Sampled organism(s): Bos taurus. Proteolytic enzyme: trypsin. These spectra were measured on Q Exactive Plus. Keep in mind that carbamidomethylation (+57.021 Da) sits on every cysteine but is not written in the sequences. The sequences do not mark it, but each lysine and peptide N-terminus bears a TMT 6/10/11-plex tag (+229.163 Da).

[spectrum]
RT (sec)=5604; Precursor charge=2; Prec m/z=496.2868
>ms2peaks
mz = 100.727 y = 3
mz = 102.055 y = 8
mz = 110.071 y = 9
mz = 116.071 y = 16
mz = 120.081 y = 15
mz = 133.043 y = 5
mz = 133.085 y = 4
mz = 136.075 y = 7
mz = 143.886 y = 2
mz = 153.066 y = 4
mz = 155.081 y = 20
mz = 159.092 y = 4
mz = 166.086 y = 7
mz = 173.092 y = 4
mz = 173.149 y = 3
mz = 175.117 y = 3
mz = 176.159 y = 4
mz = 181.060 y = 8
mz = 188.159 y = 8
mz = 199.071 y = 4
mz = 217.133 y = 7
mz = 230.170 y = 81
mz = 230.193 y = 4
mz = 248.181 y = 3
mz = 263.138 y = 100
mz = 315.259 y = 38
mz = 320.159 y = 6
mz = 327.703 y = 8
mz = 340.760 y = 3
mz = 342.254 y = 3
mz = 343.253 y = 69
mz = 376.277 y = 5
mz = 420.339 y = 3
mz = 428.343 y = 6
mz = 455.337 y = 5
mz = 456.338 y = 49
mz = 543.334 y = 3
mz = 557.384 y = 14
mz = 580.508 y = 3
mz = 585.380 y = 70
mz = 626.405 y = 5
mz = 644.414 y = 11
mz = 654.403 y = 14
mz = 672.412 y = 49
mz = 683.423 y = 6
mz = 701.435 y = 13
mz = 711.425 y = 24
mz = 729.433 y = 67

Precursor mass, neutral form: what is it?
M = (m/z − 1.00728) × 2 = 990.559 Da.

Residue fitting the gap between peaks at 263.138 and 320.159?
gap=57.021; residue=glycine (G); residue mass=57.021

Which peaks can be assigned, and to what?
166.09: y1+ +F, 263.14: y2+ +P, 320.16: y3+ +G, 343.25: b1+ +I, 456.34: b2+ +L, 585.38: b3+ +E, 672.41: b4+ +S, 729.43: b5+ +G, 654.40: b4-H2O+, 711.43: b5-H2O+, 315.26: a1+, 428.34: a2+, 557.38: a3+, 644.41: a4+, 701.44: a5+, 155.08: int. GP, 102.06: imm. E, 120.08: imm. F, 230.17: intact tag

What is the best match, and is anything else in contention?
  ILESGPF - 99%

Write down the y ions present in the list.
y1, y2 and y3.

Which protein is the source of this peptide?
Serotransferrin (TF, Q29443), residues 48 to 54.